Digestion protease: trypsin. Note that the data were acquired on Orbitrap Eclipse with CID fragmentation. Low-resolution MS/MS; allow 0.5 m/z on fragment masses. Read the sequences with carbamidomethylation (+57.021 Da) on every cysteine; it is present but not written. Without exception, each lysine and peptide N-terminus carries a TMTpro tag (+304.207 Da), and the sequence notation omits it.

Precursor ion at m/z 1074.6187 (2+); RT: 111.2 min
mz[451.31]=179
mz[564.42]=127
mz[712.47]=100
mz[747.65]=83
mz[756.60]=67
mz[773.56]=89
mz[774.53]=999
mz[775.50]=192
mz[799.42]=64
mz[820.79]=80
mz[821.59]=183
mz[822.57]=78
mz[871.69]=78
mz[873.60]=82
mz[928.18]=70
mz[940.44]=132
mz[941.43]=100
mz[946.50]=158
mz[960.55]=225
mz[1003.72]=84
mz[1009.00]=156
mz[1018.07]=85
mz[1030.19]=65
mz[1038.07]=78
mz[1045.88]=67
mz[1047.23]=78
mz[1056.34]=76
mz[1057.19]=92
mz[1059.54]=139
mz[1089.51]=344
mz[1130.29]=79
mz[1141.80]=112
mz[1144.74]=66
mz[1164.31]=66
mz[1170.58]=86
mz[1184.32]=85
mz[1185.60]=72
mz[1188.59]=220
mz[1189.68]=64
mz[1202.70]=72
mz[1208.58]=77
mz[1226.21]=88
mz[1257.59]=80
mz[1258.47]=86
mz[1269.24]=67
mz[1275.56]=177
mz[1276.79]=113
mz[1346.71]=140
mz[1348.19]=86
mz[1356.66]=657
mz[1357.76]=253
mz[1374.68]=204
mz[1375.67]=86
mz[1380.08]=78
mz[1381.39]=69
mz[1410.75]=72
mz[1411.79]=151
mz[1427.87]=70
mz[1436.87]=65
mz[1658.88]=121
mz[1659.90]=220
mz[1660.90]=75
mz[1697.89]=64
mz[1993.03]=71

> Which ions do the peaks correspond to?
{"y1 +K": 451.31, "y2 +L": 564.42, "y4 +PL": 774.53, "y5 +V": 873.60, "y6 +S": 960.55, "y7 +E": 1089.51, "y8 +I": 1202.70, "y10 +SF": 1436.87, "b3 +MFE": 712.47, "b4 +S": 799.42, "b5 +F": 946.50, "b6 +I": 1059.54, "b7 +E": 1188.59, "b8 +S": 1275.56, "b9 +V": 1374.68, "b12 +PLL": 1697.89, "y4-H2O": 756.60, "b7-H2O": 1170.58, "b8-H2O": 1257.59, "b9-H2O": 1356.66, "a9": 1346.71, "y4 M+1": 775.50, "b7 M+1": 1189.68, "b9-H2O M+1": 1357.76, "b9 M+1": 1375.67}

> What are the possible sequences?
MFESFIESVPLLK, probability 99%

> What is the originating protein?
cAMP-dependent protein kinase type II-alpha regulatory subunit (PRKAR2A, P13861), residues 251 to 263.